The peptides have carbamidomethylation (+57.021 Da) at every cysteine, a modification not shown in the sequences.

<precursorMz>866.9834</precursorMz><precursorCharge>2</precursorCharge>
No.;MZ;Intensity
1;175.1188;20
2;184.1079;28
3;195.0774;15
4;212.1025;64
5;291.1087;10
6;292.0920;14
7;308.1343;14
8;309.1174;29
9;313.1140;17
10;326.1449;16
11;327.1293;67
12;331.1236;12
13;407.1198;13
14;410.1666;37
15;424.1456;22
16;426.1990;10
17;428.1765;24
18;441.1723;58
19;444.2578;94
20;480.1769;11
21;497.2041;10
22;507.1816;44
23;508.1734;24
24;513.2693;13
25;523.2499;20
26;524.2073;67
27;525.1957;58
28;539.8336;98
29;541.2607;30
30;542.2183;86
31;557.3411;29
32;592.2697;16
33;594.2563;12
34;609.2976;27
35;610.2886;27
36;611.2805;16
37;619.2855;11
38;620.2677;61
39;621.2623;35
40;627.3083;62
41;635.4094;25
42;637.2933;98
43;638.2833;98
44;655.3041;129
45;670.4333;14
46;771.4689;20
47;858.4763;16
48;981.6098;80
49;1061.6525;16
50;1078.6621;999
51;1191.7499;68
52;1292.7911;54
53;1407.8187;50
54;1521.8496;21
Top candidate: NPNDTLPPLTIIPTAR [0.99]
Mods: none
Chemical formula: C77H129N21O24
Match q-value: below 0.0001
Measured neutral mass: 1731.952 Da
Assigned peaks: y1 = 175.1188, a2 = 184.1079, b2-NH3 = 195.0774, b2 = 212.1025, b3-H2O = 308.1343, b3-NH3 = 309.1174, NDT-H2O internal = 313.1140, b3 = 326.1449, PND internal = 327.1293, NDT internal = 331.1236, b4-NH3 = 424.1456, PNDT internal = 428.1765, b4 = 441.1723, y4 = 444.2578, b5-H2O = 524.2073, b5-NH3 = 525.1957, y10^2+ = 539.8336, PNDTL internal = 541.2607, b5 = 542.2183, y5 = 557.3411, a6 = 627.3083, PPLTII internal = 635.4094, b6-H2O = 637.2933, b6-NH3 = 638.2833, b6 = 655.3041, y7 = 771.4689, parent-NH3^2+ = 858.4763, y9 = 981.6098, y10 = 1078.6621, y11 = 1191.7499, y12 = 1292.7911, y13 = 1407.8187, y14 = 1521.8496

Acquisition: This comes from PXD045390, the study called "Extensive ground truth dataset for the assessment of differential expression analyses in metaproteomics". Protein cleavage by trypsin. MS/MS on Orbitrap Exploris 480, fragmentation by HCD.